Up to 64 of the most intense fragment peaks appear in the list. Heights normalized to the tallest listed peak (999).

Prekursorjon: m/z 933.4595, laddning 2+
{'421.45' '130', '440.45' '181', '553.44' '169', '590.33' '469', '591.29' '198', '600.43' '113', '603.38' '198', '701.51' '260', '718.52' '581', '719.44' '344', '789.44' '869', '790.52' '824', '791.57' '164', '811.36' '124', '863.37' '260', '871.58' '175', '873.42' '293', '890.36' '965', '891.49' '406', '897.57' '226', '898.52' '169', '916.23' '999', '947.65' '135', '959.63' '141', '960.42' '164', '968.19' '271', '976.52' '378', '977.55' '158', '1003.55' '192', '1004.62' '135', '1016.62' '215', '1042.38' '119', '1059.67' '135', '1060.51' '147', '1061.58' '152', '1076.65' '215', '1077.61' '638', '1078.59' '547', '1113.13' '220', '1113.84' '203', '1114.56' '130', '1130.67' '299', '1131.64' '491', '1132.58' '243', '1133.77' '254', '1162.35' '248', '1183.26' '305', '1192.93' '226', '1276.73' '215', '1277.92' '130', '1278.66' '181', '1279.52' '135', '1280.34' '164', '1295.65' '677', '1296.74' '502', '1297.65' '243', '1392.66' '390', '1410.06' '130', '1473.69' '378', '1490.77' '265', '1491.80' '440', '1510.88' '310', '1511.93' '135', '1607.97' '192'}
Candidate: NLETIYELTAQDVDNK - 0.99
Mods: none | Chemical formula: C80H128N20O31 | Monoisotopic mass: 1864.9054 Da | Explained intensity: 53% | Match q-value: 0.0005
Peak identities: 553.44: b5-H2O | 590.33: y5 | 591.29: y5 iso1 | 718.52: y6 | 719.44: y6 iso1 | 789.44: y7 | 863.37: b7 | 873.42: y8-NH3 | 890.36: y8 | 891.49: y8 iso1 | 976.52: b8 | 977.55: b8 iso1 | 1003.55: y9 | 1004.62: y9 iso1 | 1060.51: b9-NH3 | 1077.61: b9 | 1078.59: b9 iso1 | 1114.56: y10-H2O | 1130.67: b10-H2O | 1131.64: b10-NH3 | 1132.58: y10 | 1276.73: b11 | 1277.92: b11 iso1 | 1278.66: y11-NH3 | 1279.52: y11-NH3 iso1 | 1295.65: y11 | 1296.74: y11 iso1 | 1490.77: b13

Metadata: The study's record names Bathymodiolus thermophilus and Bathymodiolus azoricus. Experimental condition: material: gill tissue. Cleavage enzyme: trypsin. Fragment m/z values are accurate only to about 0.5.